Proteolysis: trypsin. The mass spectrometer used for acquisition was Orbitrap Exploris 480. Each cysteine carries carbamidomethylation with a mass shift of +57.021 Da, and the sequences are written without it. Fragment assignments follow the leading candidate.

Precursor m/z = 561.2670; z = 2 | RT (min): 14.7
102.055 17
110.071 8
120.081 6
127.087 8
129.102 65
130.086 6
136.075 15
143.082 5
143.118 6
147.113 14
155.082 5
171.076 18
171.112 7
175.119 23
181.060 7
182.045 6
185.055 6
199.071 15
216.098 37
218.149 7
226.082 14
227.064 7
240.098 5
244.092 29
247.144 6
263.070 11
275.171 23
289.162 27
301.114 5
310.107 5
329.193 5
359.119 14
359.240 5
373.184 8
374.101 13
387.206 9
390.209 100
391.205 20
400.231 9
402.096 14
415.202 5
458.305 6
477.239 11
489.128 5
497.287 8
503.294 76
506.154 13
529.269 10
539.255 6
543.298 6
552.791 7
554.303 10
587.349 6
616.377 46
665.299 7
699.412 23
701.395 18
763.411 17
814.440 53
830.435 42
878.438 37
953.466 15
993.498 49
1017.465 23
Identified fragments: y4 390.209, y5 503.294, y8-CH4SO 814.440, y6 616.377, a2 216.098, y8 878.438, b2 244.092, y3 289.162, y7-CH4SO 699.412, y1 175.119, y7 763.411, immonium E 102.055, b2-H2O 226.082, b3 359.119, b4 506.154, internal-DM[+15.9949] 263.070, precursor-CH4SO²⁺ 529.269, y4-NH3 373.184, b2-NH3 227.064, b4-NH3 489.128
Peptide candidates:
- NEDM[+15.9949]LITGGR - very strong
Modifications: oxidation on M4; Monoisotopic mass: 1120.5183 Da; Share of listed intensity explained: 51%; Order not shown by the fragments: N1-E2